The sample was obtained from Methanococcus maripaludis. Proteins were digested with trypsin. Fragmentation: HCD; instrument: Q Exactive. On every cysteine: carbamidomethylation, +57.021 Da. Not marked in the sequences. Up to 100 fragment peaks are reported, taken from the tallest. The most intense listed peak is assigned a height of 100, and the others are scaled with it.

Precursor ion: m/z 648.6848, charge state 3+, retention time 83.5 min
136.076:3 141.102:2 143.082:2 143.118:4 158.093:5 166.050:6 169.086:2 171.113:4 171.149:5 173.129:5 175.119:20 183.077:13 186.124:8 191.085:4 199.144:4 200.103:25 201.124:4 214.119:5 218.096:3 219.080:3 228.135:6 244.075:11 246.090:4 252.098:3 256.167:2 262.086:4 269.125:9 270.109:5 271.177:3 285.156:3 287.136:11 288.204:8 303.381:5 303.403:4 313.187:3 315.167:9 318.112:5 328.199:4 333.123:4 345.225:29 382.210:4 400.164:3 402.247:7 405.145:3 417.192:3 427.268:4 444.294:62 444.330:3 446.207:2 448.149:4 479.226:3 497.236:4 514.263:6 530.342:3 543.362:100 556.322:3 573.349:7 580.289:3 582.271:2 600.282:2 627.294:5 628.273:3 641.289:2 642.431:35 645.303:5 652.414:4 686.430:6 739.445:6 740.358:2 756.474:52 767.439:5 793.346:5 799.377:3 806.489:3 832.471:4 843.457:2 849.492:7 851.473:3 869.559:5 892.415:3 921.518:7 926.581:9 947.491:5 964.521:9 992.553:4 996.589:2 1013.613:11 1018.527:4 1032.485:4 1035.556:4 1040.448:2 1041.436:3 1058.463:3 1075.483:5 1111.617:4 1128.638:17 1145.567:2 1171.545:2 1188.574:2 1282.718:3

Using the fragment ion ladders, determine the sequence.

The precursor ion (m/z 648.6848, charge 3+) has a neutral mass of 1943.033 Da.

The y series goes from the C-terminus, and its starting value is water plus a proton (19.018):
y1 175.119: +156.101 = R
y2 288.204: +113.085 = L/I
y3 345.225: +57.021 = G
y4 444.294: +99.069 = V
y5 543.362: +99.068 = V
y6 642.431: +99.069 = V
y7 756.474: +114.043 = N
y8 869.559: +113.085 = L/I
y9 926.581: +57.022 = G
y10 1013.613: +87.032 = S
y11 1128.638: +115.025 = D
From the final y ion to the whole peptide (MH+): 815.40 = a gap, not read here

b series, read from the N-terminus, starting from a proton (1.007):
b2 200.103: +199.096 = a gap, perhaps A + Q
b3 287.136: +87.033 = S
b5 514.263: +227.127 = a gap, perhaps A + R, or L/I + N, or Q + V
b6 645.303: +131.040 = M
b? 1075.483: +430.180 = a gap, not read here
b? 1188.574: +113.091 = L/I

From b 645.303, y 1128.638 and the neutral mass: 171.11 = K(+43.01)

Together the steps give [199.096 Da]S[227.127 Da]MK(+43.01)DSGLNVVVGLR, with each open stretch written as its mass. L stands for leucine or isoleucine, which have the same mass.

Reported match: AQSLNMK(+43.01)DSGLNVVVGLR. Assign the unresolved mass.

- AQ: calculated 199.096, observed 199.096
- LN: calculated 227.127, observed 227.127
Peptide mass: 1943.026 Da (calculated).

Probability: 90%
Assigned peaks:
m/z 175.119: y1
m/z 288.204: y2
m/z 345.225: y3
m/z 444.294: y4
m/z 543.362: y5
m/z 642.431: y6
m/z 756.474: y7
m/z 869.559: y8
m/z 926.581: y9
m/z 1013.613: y10
m/z 1128.638: y11
m/z 200.103: b2
m/z 287.136: b3
m/z 514.263: b5
m/z 645.303: b6
m/z 1075.483: b10
m/z 1188.574: b11
m/z 158.093: y1-NH3
m/z 271.177: y2-NH3
m/z 328.199: y3-NH3
m/z 427.268: y4-NH3
m/z 739.445: y7-NH3
m/z 996.589: y10-NH3
m/z 1111.617: y11-NH3
m/z 1282.718: y12-NH3
m/z 183.077: b2-NH3
m/z 269.125: b3-H2O
m/z 270.109: b3-NH3
m/z 382.210: b4-H2O
m/z 497.236: b5-NH3
m/z 627.294: b6-H2O
m/z 628.273: b6-NH3
m/z 799.377: b7-NH3
m/z 1058.463: b10-NH3
m/z 1171.545: b11-NH3
m/z 143.118: int. GL-CO
m/z 171.113: int. GL
m/z 171.149: int. VV-CO
m/z 173.129: int. SL-CO
m/z 186.124: int. NV-CO
m/z 199.144: int. VV
m/z 201.124: int. SL
m/z 214.119: int. NV
m/z 218.096: int. NM-CO
m/z 228.135: int. LN
m/z 246.090: int. NM
m/z 256.167: int. VVG
m/z 285.156: int. GLN
m/z 313.187: int. NVV
m/z 315.167: int. SLN
m/z 417.192: int. NMK(+43.01)
m/z 446.207: int. SLNM